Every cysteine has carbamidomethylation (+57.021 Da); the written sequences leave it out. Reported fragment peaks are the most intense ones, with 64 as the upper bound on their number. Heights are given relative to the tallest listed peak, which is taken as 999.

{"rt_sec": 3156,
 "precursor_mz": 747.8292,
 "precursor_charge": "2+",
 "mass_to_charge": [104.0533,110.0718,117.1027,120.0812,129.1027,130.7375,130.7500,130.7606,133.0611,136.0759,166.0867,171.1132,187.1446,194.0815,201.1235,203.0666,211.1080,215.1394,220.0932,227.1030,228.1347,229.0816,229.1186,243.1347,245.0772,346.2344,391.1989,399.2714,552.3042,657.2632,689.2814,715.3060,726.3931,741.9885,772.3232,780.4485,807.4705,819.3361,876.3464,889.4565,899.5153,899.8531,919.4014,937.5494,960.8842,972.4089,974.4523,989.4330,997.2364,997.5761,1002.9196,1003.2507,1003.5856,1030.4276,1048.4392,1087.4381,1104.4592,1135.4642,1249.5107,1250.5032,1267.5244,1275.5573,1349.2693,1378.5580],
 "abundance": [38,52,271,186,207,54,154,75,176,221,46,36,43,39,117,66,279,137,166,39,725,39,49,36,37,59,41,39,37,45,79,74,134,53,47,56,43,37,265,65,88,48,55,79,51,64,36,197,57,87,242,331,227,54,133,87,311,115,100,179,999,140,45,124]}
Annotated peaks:
133.0611 → y1
220.0932 → y2
819.3361 → y7
876.3464 → y8
989.4330 → y9
1104.4592 → y10
1267.5244 → y11
228.1347 → b2
391.1989 → b3
1275.5573 → b11
203.0666 → y2-NH3
972.4089 → y9-NH3
1087.4381 → y10-NH3
1249.5107 → y11-H2O
1250.5032 → y11-NH3
1378.5580 → y12-NH3
211.1080 → b2-NH3
171.1132 → int LG
201.1235 → int DL-CO
229.1186 → int DL
110.0718 → Imm-H
120.0812 → Imm-F
136.0759 → Imm-Y
Peptide: VQYDLGEHGFESN, probability 99%
Modifications: none
Chemical formula: C65H91N17O24
Monoisotopic mass: 1493.6423 Da
Precursor error: +1.0 ppm
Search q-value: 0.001

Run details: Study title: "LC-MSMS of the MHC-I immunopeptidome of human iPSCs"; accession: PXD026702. The biological source of the sample is Homo sapiens. Recorded for this sample: strain: Fibro-iPSC; material: cells; treatment: untreated; extract: MHC class I immunoprecipitation (W6/32). A protease was not used on the sample before the peptides were measured. The instrument used was Q Exactive HF.